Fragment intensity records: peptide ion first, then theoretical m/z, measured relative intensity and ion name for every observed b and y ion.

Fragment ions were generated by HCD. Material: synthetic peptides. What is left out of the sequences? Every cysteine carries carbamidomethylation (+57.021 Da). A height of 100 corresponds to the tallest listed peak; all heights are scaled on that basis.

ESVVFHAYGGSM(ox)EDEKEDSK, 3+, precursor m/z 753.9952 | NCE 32
* 147.113:17 (y1+)
* 217.082:20 (b2+)
* 234.145:100 (y2+)
* 316.150:35 (b3+)
* 349.172:8 (y3+)
* 415.219:10 (b4+)
* 478.214:13 (y4+)
* 606.309:13 (y5+)
* 607.248:6 (y10++)
* 664.270:14 (y12++)
* 699.346:9 (b6+)
* 735.352:15 (y6+)
* 745.801:17 (y13++)
* 770.383:13 (b7+)
* 781.320:13 (y14++)
* 849.849:27 (y15++)
* 891.886:12 (b16++)
* 923.383:24 (y16++)
* 933.446:10 (b8+)
* 972.918:20 (y17++)
* 979.421:18 (y8+)
* 990.468:7 (b9+)
* 1013.920:12 (b18++)
* 1022.452:6 (y18++)
* 1047.489:5 (b10+)
* 1057.436:4 (b19++)
* 1065.968:6 (y19++)
* 1134.521:9 (b11+)
* 1270.510:5 (y11+)
* 1327.532:9 (y12+)
* 1490.595:8 (y13+)
* 1561.632:6 (y14+)

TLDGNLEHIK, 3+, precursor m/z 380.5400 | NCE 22
* 147.113:7 (y1+)
* 199.132:1 (y3++)
* 215.139:16 (b2+)
* 260.197:5 (y2+)
* 263.653:1 (y4++)
* 320.195:2 (y5++)
* 330.166:1 (b3+)
* 377.216:5 (y6++)
* 387.187:1 (b4+)
* 397.256:6 (y3+)
* 405.727:18 (y7++)
* 463.241:100 (y8++)
* 501.230:1 (b5+)
* 519.783:20 (y9++)
* 526.298:13 (y4+)
* 614.314:1 (b6+)
* 639.382:9 (y5+)
* 753.425:3 (y6+)
* 810.447:4 (y7+)
* 880.416:1 (b8+)
* 925.474:2 (y8+)

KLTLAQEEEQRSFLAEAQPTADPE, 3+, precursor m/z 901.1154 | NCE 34
* 148.060:5 (y1+)
* 242.186:3 (b2+)
* 245.113:100 (y2+)
* 343.234:3 (b3+)
* 360.140:12 (y3+)
* 456.318:1 (b4+)
* 527.355:3 (b5+)
* 629.278:11 (y6+)
* 655.414:1 (b6+)
* 707.370:2 (b12++)
* 780.904:4 (b13++)
* 784.456:1 (b7+)
* 837.446:8 (b14++)
* 872.965:7 (b15++)
* 913.499:1 (b8+)
* 937.486:10 (b16++)
* 973.005:8 (b17++)
* 1037.034:10 (b18++)
* 1042.542:1 (b9+)

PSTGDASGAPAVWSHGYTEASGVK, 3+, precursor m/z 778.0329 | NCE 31
* 147.113:29 (y1+)
* 185.092:60 (b2+)
* 246.181:8 (y2+)
* 286.140:11 (b3+)
* 303.203:15 (y3+)
* 343.161:6 (b4+)
* 390.235:15 (y4+)
* 458.188:48 (b5+)
* 461.272:20 (y5+)
* 524.757:36 (y10++)
* 529.225:12 (b6+)
* 568.273:18 (y11++)
* 590.314:8 (y6+)
* 616.257:7 (b7+)
* 661.312:27 (y12++)
* 673.279:6 (b8+)
* 691.362:17 (y7+)
* 710.846:12 (y13++)
* 711.326:18 (b15++)
* 739.837:3 (b16++)
* 744.316:26 (b9+)
* 794.891:100 (y15++)
* 821.368:4 (b17++)
* 830.410:15 (y16++)
* 854.425:16 (y8+)
* 858.921:38 (y17++)
* 902.437:54 (y18++)
* 911.447:68 (y9+)
* 936.413:5 (b19++)
* 937.955:34 (y19++)
* 995.469:14 (y20++)
* 1011.474:17 (b12+)
* 1023.979:24 (y21++)
* 1043.959:3 (b22++)
* 1048.506:34 (y10+)
* 1074.503:21 (y22++)
* 1118.019:21 (y23++)
* 1135.538:45 (y11+)
* 1197.553:2 (b13+)
* 1284.585:3 (b14+)
* 1321.617:43 (y12+)
* 1420.686:8 (y13+)
* 1491.723:3 (y14+)
* 1588.775:24 (y15+)

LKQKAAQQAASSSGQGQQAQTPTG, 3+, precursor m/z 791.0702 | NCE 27
* 177.087:22 (y2+)
* 274.140:100 (y3+)
* 375.187:19 (y4+)
* 484.288:5 (b9++)
* 742.894:10 (b15++)
* 771.405:9 (b16++)
* 835.434:7 (b17++)
* 899.464:10 (b18++)
* 934.982:11 (b19++)
* 967.568:6 (b9+)
* 999.012:28 (b20++)
* 1049.535:45 (b21++)

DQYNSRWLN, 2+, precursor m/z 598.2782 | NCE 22
* 133.061:79 (y1+)
* 244.093:100 (b2+)
* 246.145:20 (y2+)
* 382.670:1 (b6++)
* 407.156:17 (b3+)
* 432.224:8 (y3+)
* 475.709:19 (b7++)
* 476.735:9 (y7++)
* 521.199:7 (b4+)
* 532.251:36 (b8++)
* 540.765:3 (y8++)
* 588.325:10 (y4+)
* 608.231:4 (b5+)
* 675.357:21 (y5+)
* 764.332:13 (b6+)
* 789.400:38 (y6+)
* 950.411:23 (b7+)
* 952.464:64 (y7+)
* 1063.496:38 (b8+)